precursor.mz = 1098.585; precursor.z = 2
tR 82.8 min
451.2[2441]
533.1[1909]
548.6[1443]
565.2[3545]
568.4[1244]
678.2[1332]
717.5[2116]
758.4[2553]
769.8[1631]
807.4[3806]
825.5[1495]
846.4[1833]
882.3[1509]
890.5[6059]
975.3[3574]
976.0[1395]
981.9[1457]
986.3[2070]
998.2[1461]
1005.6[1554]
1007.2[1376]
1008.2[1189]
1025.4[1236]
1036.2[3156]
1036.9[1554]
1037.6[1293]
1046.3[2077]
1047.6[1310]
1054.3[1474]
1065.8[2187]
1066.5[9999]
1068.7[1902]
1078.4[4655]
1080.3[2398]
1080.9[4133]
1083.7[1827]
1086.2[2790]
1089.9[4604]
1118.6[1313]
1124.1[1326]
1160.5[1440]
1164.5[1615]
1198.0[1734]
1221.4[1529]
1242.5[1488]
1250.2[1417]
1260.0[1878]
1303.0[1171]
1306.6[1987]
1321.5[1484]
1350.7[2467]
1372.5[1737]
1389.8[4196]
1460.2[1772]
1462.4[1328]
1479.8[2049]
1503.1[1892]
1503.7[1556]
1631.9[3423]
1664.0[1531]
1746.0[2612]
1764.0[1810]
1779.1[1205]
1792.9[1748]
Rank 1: [TMTpro]-VQ[Deamidated]ALEEANNDLENK[TMTpro] [0.98]
Modifications: a TMTpro tag on the N-terminus, deamidation on Q2 and a TMTpro tag on K14 | Matched intensity: 34% | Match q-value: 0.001 | Source protein: Keratin, type I cytoskeletal 9 (KRT9, P35527) | Order taken from the database: A3-L4, N9-D10, L11-E12
Annotation:
y1	451.2
b2	533.1
y2	565.2
b4	717.5
y4	807.4
b5	846.4
b6	975.3
y6	1036.2
b7	1046.3
precursor-H2O++	1089.9
b8	1160.5
y8	1221.4
y9	1350.7
b10-NH3	1372.5
b10	1389.8
y10	1479.8
b12	1631.9
y13	1792.9

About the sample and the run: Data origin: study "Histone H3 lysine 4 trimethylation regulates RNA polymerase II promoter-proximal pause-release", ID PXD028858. Derived from Mus musculus. Sample conditions: strain: E14 embryonic stem cells, DPY30-mAID; material: cells; extract: immunoprecipitate; mixed conditions: vehicle (DMSO) 0 h and auxin 8 h; anti-RNA polymerase II and IgG control pull-downs. Cleavage enzyme: trypsin. MS/MS on Orbitrap Fusion Lumos, fragmentation by CID. MS2 resolution: low (0.5 m/z tolerance).